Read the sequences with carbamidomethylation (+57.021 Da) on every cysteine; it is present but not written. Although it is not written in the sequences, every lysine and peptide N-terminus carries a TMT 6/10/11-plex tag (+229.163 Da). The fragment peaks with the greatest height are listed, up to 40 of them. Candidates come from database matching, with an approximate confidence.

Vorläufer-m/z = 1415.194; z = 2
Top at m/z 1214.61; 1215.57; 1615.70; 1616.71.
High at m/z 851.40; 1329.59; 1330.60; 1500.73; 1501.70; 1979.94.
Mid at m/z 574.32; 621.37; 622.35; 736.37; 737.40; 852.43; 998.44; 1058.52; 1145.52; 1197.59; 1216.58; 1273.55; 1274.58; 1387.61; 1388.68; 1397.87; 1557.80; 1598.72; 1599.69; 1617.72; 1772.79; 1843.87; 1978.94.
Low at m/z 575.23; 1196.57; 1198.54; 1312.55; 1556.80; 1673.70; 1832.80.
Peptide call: IYDDDFFQNLDGVANALDNVDAR
ID confidence: high
Mods: only the fixed ones; Molecular formula: C121[13C]4H186N31[15N]O43; Share of listed intensity explained: 73%; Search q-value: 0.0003; Protein: Ubiquitin-like modifier-activating enzyme 1 (UBA1, P22314); Location: 559-581; Protein's organism: Homo sapiens; Observed mass: 2828.373 Da; Order not fixed by the main ion series: I1-D3, G12-V13, A14-D18, N19-R23
Fragment annotation:
| m/z | ion |
|---|---|
| 574.32 | y5 |
| 575.23 | y5 isotope |
| 621.37 | b3 |
| 622.35 | b3 isotope |
| 736.37 | b4 |
| 737.40 | b4 isotope |
| 851.40 | b5 |
| 852.43 | b5 isotope |
| 998.44 | b6 |
| 1058.52 | y10 |
| 1145.52 | b7 |
| 1196.57 | y12-H2O |
| 1197.59 | y12-NH3 |
| 1198.54 | y12-NH3 isotope |
| 1214.61 | y12 |
| 1215.57 | y12 isotope |
| 1273.55 | b8 |
| 1312.55 | y13-NH3 |
| 1329.59 | y13 |
| 1330.60 | y13 isotope |
| 1387.61 | b9 |
| 1500.73 | b10 |
| 1501.70 | b10 isotope |
| 1556.80 | y15 |
| 1557.80 | y15 isotope |
| 1598.72 | b11-NH3 |
| 1599.69 | b11-NH3 isotope |
| 1615.70 | b11 |
| 1978.94 | y18 |

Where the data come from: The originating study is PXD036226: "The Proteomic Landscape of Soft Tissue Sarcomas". The sample was prepared from Homo sapiens. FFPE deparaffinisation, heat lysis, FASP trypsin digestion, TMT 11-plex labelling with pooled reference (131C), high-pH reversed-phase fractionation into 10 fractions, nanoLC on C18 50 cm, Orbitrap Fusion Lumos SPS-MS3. Conditions of this sample: material: formalin-fixed paraffin-embedded tumour tissue; clinical group: soft tissue sarcoma; mixed: 10 sarcoma patient samples plus pooled reference; fraction: high-pH fraction 04. The digest was prepared with trypsin. Instrument and fragmentation method: Orbitrap Fusion Lumos, CID. Expect fragment mass errors of up to 0.5 m/z.